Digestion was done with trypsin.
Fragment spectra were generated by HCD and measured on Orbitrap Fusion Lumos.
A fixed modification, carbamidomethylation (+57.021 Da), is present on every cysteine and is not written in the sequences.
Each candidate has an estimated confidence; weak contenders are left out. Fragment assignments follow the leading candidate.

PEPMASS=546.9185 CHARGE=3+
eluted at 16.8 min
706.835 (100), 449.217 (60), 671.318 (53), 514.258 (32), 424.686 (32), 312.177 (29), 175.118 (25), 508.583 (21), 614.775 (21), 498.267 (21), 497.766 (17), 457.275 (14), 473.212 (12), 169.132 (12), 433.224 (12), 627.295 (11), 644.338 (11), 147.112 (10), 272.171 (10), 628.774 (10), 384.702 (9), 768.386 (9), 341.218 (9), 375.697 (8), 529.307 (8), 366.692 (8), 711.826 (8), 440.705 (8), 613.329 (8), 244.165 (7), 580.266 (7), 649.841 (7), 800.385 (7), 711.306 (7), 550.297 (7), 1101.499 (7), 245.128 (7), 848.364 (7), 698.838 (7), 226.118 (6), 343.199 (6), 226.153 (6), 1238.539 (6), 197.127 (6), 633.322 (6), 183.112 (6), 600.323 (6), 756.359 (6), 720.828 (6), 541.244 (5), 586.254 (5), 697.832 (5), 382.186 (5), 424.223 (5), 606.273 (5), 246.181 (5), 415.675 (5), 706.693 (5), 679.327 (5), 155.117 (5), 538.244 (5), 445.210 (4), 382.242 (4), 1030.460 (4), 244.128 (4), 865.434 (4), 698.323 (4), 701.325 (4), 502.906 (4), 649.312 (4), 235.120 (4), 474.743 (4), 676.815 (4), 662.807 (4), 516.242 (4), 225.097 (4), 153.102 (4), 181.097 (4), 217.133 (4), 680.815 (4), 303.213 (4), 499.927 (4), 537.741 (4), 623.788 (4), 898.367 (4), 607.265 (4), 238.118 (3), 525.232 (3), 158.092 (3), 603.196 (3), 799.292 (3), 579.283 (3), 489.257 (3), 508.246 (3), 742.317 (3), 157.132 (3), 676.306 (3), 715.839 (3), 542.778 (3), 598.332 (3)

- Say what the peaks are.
    175.118 y1
  312.177 y2
  449.217 y7^2+
  580.266 y9^2+
  627.295 b5
  742.317 b6
  158.092 y1-NH3
  440.705 y7-NH3^2+
  614.775 y10-H3PO4^2+
  671.318 y11-H3PO4^2+
  711.306 y11-H2O^2+
  706.835 y12-H3PO4^2+
  183.112 b2-NH3
  382.242 b4-H3PO4
  529.307 b5-H3PO4
  644.338 b6-H3PO4
  514.258 precursor-H3PO4^3+
  541.244 precursor-NH3^3+

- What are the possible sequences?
  KALS[Phospho]FDNRGEEHR [0.99]

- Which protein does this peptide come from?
  Protein kinase C epsilon type (Prkce, P16054), residues 365 to 377.

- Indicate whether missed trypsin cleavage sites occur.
  It contains 2, located after K1 and R8.

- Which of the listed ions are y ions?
  y1, y2, y7 and y9.